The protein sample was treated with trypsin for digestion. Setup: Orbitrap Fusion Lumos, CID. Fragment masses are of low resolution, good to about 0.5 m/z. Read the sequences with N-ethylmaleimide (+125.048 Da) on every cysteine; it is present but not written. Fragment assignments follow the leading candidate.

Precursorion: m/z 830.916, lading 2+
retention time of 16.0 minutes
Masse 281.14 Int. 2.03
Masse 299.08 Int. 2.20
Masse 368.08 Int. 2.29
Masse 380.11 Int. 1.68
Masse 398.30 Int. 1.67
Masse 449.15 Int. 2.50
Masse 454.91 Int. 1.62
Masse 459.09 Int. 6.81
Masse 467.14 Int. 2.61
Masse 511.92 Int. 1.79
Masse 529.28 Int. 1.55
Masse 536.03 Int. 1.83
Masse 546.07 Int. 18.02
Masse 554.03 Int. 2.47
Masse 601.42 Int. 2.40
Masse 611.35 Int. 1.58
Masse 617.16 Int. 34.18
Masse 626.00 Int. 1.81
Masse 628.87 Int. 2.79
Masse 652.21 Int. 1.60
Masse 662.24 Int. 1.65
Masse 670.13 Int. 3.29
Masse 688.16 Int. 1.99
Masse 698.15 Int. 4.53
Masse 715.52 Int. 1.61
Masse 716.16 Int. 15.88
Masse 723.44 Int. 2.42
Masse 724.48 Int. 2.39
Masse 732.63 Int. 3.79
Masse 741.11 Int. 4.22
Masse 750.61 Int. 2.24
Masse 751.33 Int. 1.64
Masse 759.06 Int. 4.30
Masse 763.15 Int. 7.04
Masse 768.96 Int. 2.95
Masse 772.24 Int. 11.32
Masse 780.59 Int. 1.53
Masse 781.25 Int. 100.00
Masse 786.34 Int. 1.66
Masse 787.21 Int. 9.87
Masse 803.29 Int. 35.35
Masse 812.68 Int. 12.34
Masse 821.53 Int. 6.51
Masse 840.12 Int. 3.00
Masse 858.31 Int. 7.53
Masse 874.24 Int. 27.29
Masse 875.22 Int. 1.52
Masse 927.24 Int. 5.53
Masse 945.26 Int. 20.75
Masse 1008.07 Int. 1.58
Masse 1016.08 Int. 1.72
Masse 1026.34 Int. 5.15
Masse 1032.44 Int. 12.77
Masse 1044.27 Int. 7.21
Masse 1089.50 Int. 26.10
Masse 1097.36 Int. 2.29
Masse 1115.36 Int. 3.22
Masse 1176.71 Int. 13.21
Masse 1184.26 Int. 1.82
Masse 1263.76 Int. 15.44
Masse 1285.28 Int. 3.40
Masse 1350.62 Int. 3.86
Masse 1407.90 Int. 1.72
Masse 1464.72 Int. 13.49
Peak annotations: 459.09: y4; 546.07: y5; 617.16: y6; 803.29: y8; 874.24: y9; 1032.44: y11; 1089.50: y12; 1176.71: y13; 1263.76: y14; 1350.62: y15; 1464.72: y17; 732.63: y17++; 781.25: y18++; 787.21: b10; 858.31: b11; 1044.27: b13; 1115.36: b14; 772.24: y18-H2O++; 467.14: b6-H2O; 554.03: b7-H2O; 840.12: b11-H2O; 1026.34: b13-H2O; 1097.36: b14-H2O; 716.16: y7 or b9; 945.26: b12 or y10; 875.22: y9 13C
Peptide candidates:
* VPGGSSSGSAASVASGQVR - 99%
Modified residues: none
Monoisotopic mass: 1659.8176 Da
Intensity explained: 79%
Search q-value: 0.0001
Measured neutral mass: 1659.817 Da
Order not fixed by the main ion series: S9-A10, S12-V13, G16-R19